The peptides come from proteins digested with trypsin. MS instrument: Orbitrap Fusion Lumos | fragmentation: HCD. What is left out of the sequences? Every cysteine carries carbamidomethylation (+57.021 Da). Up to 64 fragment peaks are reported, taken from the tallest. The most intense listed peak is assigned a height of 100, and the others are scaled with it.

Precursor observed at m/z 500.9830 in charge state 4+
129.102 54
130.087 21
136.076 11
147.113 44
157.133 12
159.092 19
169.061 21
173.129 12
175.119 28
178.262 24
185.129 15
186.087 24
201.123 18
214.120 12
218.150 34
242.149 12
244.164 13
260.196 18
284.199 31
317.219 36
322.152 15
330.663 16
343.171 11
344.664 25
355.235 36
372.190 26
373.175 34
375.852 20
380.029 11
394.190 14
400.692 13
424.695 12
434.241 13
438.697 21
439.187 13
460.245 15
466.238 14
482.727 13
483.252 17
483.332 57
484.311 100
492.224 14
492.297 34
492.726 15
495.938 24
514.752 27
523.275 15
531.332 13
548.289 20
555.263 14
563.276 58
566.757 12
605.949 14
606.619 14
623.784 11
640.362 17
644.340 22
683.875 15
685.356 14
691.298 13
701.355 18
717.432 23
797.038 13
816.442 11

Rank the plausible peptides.
GQHEVHGMPSANAHNTWK (confident, 99%)

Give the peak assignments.
- y10++, 563.276
- y1-H2O+, 129.102
- y1+, 147.113
- b7++, 373.175
- y9++, 514.752
- b6++, 344.664
- b2+, 186.087
- y1-NH3+, 130.087
- b2-NH3+, 169.061
- b8++, 438.697
- y4+, 548.289
- y10+++, 375.852
- imm. W, 159.092
- y16+++, 605.949
- y3+, 434.241
- y5++, 343.171

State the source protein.
Stromal cell-derived factor 2-like protein 1 (Sdf2l1, Q9ESP1), residues 184 to 201.

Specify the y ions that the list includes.
y1, y3, y4, y5, y9, y10 and y16.

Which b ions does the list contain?
b2, b6, b7 and b8.